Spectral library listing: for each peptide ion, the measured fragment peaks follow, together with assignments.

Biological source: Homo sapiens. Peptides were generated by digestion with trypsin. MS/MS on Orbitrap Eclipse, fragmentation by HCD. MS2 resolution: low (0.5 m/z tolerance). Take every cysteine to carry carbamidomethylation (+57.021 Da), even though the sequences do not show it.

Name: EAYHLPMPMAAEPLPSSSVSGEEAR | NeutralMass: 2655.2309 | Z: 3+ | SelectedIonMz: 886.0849
| m/z | height | label |
| --- | --- | --- |
| 159.3 | 10 |  |
| 169.1 | 15 |  |
| 183.2 | 11 |  |
| 229.2 | 10 | y2-NH3+ |
| 246.0 | 11 | y2+ |
| 360.2 | 17 |  |
| 402.3 | 19 |  |
| 458.2 | 11 |  |
| 500.2 | 16 |  |
| 536.1 | 14 |  |
| 553.2 | 44 | y11++ |
| 554.0 | 14 |  |
| 555.2 | 11 |  |
| 561.2 | 11 | y5+ |
| 562.2 | 16 |  |
| 571.2 | 14 | b10++ |
| 573.9 | 12 |  |
| 586.1 | 18 |  |
| 598.2 | 11 |  |
| 599.6 | 18 |  |
| 607.1 | 14 | b11++ |
| 607.9 | 17 |  |
| 614.4 | 24 | b5+ |
| 615.3 | 12 | b5+ iso1 |
| 635.4 | 13 |  |
| 641.3 | 10 |  |
| 648.3 | 15 | y6+ |
| 649.3 | 11 |  |
| 658.4 | 14 | y13++ |
| 719.4 | 11 |  |
| 733.8 | 10 |  |
| 744.5 | 13 |  |
| 747.1 | 11 |  |
| 756.4 | 12 |  |
| 767.5 | 16 | b14-H2O++ |
| 824.4 | 21 | b7-H2O+ |
| 842.3 | 18 | b7+ |
| 859.4 | 12 | y17++ or b16-H2O++ |
| 899.9 | 14 |  |
| 922.4 | 10 |  |
| 934.7 | 13 |  |
| 954.3 | 13 |  |
| 958.0 | 13 |  |
| 961.3 | 10 |  |
| 967.1 | 10 |  |
| 976.7 | 10 |  |
| 984.3 | 10 |  |
| 1008.4 | 22 | y10+ |
| 1015.6 | 14 |  |
| 1021.7 | 11 |  |
| 1028.0 | 11 |  |
| 1052.5 | 16 | b9-H2O+ |
| 1064.1 | 10 |  |
| 1070.6 | 17 | b9+ |
| 1105.5 | 100 | y11+ |
| 1106.6 | 37 | y11+ iso1 |
| 1107.5 | 23 |  |
| 1120.8 | 16 |  |
| 1163.4 | 11 |  |
| 1195.6 | 15 |  |
| 1315.7 | 64 | y13+ |
| 1316.6 | 29 | y13+ iso1 |
| 1317.8 | 13 |  |
| 1342.7 | 23 |  |
Est. probability: 0.99

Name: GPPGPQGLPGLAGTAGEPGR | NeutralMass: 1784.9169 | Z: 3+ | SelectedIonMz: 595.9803
| m/z | height | label |
| --- | --- | --- |
| 110.0 | 9 |  |
| 120.1 | 14 |  |
| 129.1 | 13 |  |
| 147.1 | 14 |  |
| 173.1 | 10 |  |
| 212.1 | 15 |  |
| 215.2 | 9 |  |
| 251.2 | 11 |  |
| 261.1 | 10 |  |
| 329.1 | 16 | y3+ |
| 340.3 | 10 |  |
| 341.2 | 18 |  |
| 358.2 | 100 |  |
| 359.2 | 25 |  |
| 362.2 | 9 |  |
| 363.4 | 9 |  |
| 380.3 | 28 |  |
| 381.1 | 11 |  |
| 471.2 | 9 |  |
| 474.9 | 57 |  |
| 475.8 | 12 |  |
| 479.4 | 9 |  |
| 493.4 | 11 | y11++ |
| 515.3 | 40 | y5+ |
| 516.2 | 12 | y5+ iso1 |
| 531.4 | 9 |  |
| 579.2 | 9 |  |
| 583.3 | 8 |  |
| 584.4 | 10 |  |
| 586.6 | 46 | y6+ |
| 587.5 | 34 |  |
| 589.5 | 14 |  |
| 591.5 | 16 | b7+ |
| 607.4 | 13 |  |
| 687.4 | 14 | y7+ |
| 688.3 | 8 | y7+ iso1 |
| 692.4 | 9 |  |
| 698.5 | 22 |  |
| 699.5 | 10 |  |
| 702.4 | 20 |  |
| 703.4 | 9 |  |
| 704.4 | 20 | b8+ |
| 720.5 | 41 | b17-H2O++ |
| 721.4 | 18 |  |
| 726.4 | 9 | y8-H2O+ |
| 744.4 | 23 | y8+ |
| 745.4 | 10 | y8+ iso1 |
| 747.5 | 10 |  |
| 797.4 | 10 | y9-H2O+ or b19-H2O++ |
| 805.5 | 9 |  |
| 808.1 | 11 |  |
| 811.5 | 18 |  |
| 812.6 | 10 |  |
| 815.5 | 26 | y9+ |
| 816.5 | 13 |  |
| 833.5 | 42 |  |
| 834.5 | 22 |  |
| 835.7 | 9 |  |
| 858.5 | 24 | b10+ |
| 859.4 | 17 | b10+ iso1 |
| 894.6 | 8 |  |
| 948.7 | 8 |  |
| 971.6 | 18 | b11+ |
| 1064.6 | 8 | y12-H2O+ |
Est. probability: 0.99

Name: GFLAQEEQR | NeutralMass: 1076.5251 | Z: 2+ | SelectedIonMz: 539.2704
| m/z | height | label |
| --- | --- | --- |
| 84.0 | 21 |  |
| 86.1 | 82 | L/I immonium |
| 101.0 | 20 |  |
| 120.1 | 23 | F immonium |
| 129.1 | 26 |  |
| 130.1 | 11 |  |
| 136.2 | 22 |  |
| 143.0 | 12 |  |
| 147.1 | 12 |  |
| 157.1 | 21 | y1-H2O+ |
| 166.0 | 11 |  |
| 175.2 | 29 | y1+ |
| 177.1 | 33 | a2+ |
| 185.2 | 29 |  |
| 200.2 | 14 |  |
| 205.1 | 30 | b2+ |
| 234.2 | 10 |  |
| 244.2 | 14 |  |
| 273.2 | 16 |  |
| 284.1 | 13 |  |
| 301.2 | 34 |  |
| 302.2 | 16 |  |
| 303.1 | 22 | y2+ |
| 304.2 | 12 |  |
| 313.2 | 13 |  |
| 318.2 | 27 | b3+ |
| 336.3 | 14 |  |
| 389.2 | 9 | b4+ |
| 414.1 | 14 |  |
| 429.0 | 11 |  |
| 432.2 | 12 | y3+ |
| 437.5 | 29 | y7++ |
| 450.3 | 10 |  |
| 457.4 | 25 |  |
| 487.2 | 35 |  |
| 488.2 | 25 |  |
| 521.6 | 23 |  |
| 530.6 | 16 |  |
| 561.3 | 36 | y4+ |
| 562.2 | 12 | y4+ iso1 |
| 573.3 | 13 |  |
| 616.4 | 12 |  |
| 617.3 | 16 |  |
| 634.3 | 25 |  |
| 635.4 | 13 |  |
| 663.3 | 39 |  |
| 664.4 | 16 |  |
| 671.3 | 11 | y5-H2O+ |
| 672.3 | 13 |  |
| 674.4 | 10 |  |
| 689.3 | 52 | y5+ |
| 690.3 | 13 | y5+ iso1 |
| 760.5 | 100 | y6+ |
| 761.4 | 21 | y6+ iso1 |
| 763.4 | 32 |  |
| 764.4 | 23 |  |
| 765.4 | 10 |  |
| 776.4 | 39 |  |
| 777.5 | 24 |  |
| 815.4 | 9 |  |
| 873.6 | 25 | y7+ |
| 874.4 | 9 | y7+ iso1 |
| 894.4 | 13 |  |
| 965.5 | 12 |  |
Est. probability: 0.99

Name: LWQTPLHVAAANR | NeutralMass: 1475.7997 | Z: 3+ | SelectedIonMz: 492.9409
| m/z | height | label |
| --- | --- | --- |
| 110.0 | 9 | H immonium |
| 120.0 | 5 |  |
| 129.1 | 5 |  |
| 130.0 | 6 |  |
| 131.1 | 23 |  |
| 141.2 | 13 |  |
| 147.2 | 6 |  |
| 155.1 | 4 |  |
| 158.1 | 7 |  |
| 159.0 | 4 |  |
| 183.0 | 4 |  |
| 186.2 | 8 |  |
| 187.1 | 3 |  |
| 223.1 | 4 |  |
| 225.1 | 15 |  |
| 242.2 | 41 |  |
| 251.2 | 7 |  |
| 261.2 | 3 |  |
| 268.2 | 4 |  |
| 272.0 | 6 |  |
| 300.1 | 3 | b2+ |
| 341.3 | 4 |  |
| 369.6 | 4 |  |
| 370.9 | 4 |  |
| 373.4 | 3 |  |
| 396.4 | 4 |  |
| 414.3 | 47 | y4-NH3+ |
| 428.2 | 12 | b3+ |
| 431.2 | 3 | y4+ |
| 434.0 | 3 |  |
| 436.4 | 16 |  |
| 437.4 | 4 |  |
| 475.0 | 6 | y9++ |
| 485.2 | 4 |  |
| 502.3 | 8 | y5+ |
| 525.3 | 5 | y10++ |
| 532.5 | 4 |  |
| 545.3 | 9 |  |
| 560.3 | 3 |  |
| 571.5 | 4 |  |
| 580.9 | 15 |  |
| 581.7 | 3 |  |
| 601.4 | 10 | y6+ |
| 610.3 | 6 |  |
| 614.4 | 4 |  |
| 618.0 | 3 |  |
| 646.3 | 42 |  |
| 727.5 | 7 |  |
| 729.5 | 7 |  |
| 730.5 | 4 |  |
| 738.4 | 5 | y7+ |
| 739.4 | 3 |  |
| 745.5 | 100 |  |
| 746.3 | 3 |  |
| 774.5 | 5 |  |
| 800.4 | 17 |  |
| 801.6 | 5 |  |
| 846.5 | 3 |  |
| 856.5 | 23 |  |
| 871.5 | 7 |  |
| 872.6 | 4 |  |
| 873.5 | 13 |  |
| 881.6 | 4 |  |
| 948.5 | 4 | y9+ |
Est. probability: 0.95

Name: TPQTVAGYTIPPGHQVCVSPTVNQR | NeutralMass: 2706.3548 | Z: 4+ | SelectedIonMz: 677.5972
| m/z | height | label |
| --- | --- | --- |
| 136.1 | 6 | Y immonium |
| 159.1 | 13 |  |
| 170.0 | 24 |  |
| 201.1 | 5 |  |
| 218.1 | 20 |  |
| 246.1 | 12 |  |
| 258.2 | 6 |  |
| 284.1 | 10 |  |
| 302.1 | 14 |  |
| 361.2 | 11 |  |
| 389.1 | 7 |  |
| 401.3 | 8 | y7++ |
| 417.3 | 7 | y3+ |
| 451.2 | 5 |  |
| 460.2 | 6 |  |
| 504.4 | 6 |  |
| 547.1 | 9 |  |
| 650.2 | 11 |  |
| 655.4 | 6 | b7+ |
| 658.7 | 5 |  |
| 668.5 | 11 |  |
| 694.1 | 17 |  |
| 714.5 | 19 | y6+ |
| 715.4 | 12 |  |
| 740.3 | 11 |  |
| 741.3 | 6 |  |
| 743.6 | 25 |  |
| 749.4 | 5 |  |
| 758.3 | 17 |  |
| 789.8 | 6 | y14++ |
| 790.5 | 6 |  |
| 794.7 | 9 | y22+++ |
| 801.4 | 8 |  |
| 811.5 | 10 |  |
| 812.3 | 5 |  |
| 818.8 | 6 |  |
| 819.4 | 6 |  |
| 828.0 | 7 |  |
| 829.5 | 23 | y15-H2O++ |
| 830.6 | 16 |  |
| 836.4 | 11 |  |
| 837.3 | 7 |  |
| 838.7 | 100 | y15++ |
| 839.6 | 23 |  |
| 883.3 | 7 |  |
| 894.3 | 21 |  |
| 895.2 | 7 |  |
| 901.4 | 16 | b9-H2O+ |
| 902.5 | 11 |  |
| 903.7 | 9 |  |
| 919.5 | 7 | b9+ |
| 940.6 | 10 |  |
| 941.4 | 6 |  |
| 957.6 | 21 |  |
| 958.5 | 11 |  |
| 962.3 | 7 |  |
| 1026.6 | 5 |  |
| 1061.5 | 6 |  |
| 1070.6 | 14 |  |
| 1105.7 | 6 |  |
| 1107.3 | 6 |  |
| 1198.8 | 5 |  |
| 1386.8 | 7 |  |
| 1387.7 | 5 |  |
Est. probability: 0.99